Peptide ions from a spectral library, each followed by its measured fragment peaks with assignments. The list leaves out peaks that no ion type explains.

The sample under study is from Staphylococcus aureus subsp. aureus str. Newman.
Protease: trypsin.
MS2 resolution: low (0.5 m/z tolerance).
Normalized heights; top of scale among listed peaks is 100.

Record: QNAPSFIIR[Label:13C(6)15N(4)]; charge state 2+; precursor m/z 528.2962
297.16 2 b(3)-NH3
298.21 5 y(2)
314.07 3 b(3)
371.73 14 y(6)++
407.37 2 y(7)++
470.35 5 a(5)
519.30 100 p-H2O++
558.38 3 y(4)
741.50 4 b(7)-NH3
742.53 13 y(6)
813.61 7 y(7)
854.50 2 b(8)-NH3
Estimated confidence: confident, 99%

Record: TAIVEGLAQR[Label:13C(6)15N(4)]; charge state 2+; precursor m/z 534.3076
173.10 8 b(2)
185.13 8 y(1)
286.12 28 b(3)
313.27 9 y(2)
357.36 9 a(4)
384.24 29 y(3)
385.26 20 b(4)
448.25 50 y(8)++
496.32 13 b(5)-H2O
514.33 37 b(5)
525.15 56 p-H2O++
554.39 81 y(5)
571.41 6 b(6)
666.44 10 b(7)-H2O
683.44 87 y(6)
755.43 16 b(8)
756.60 8 b(8) iso1
782.54 100 y(7)
855.53 16 a(9)
883.58 9 b(9)
895.59 31 y(8)
Estimated confidence: confident, 99%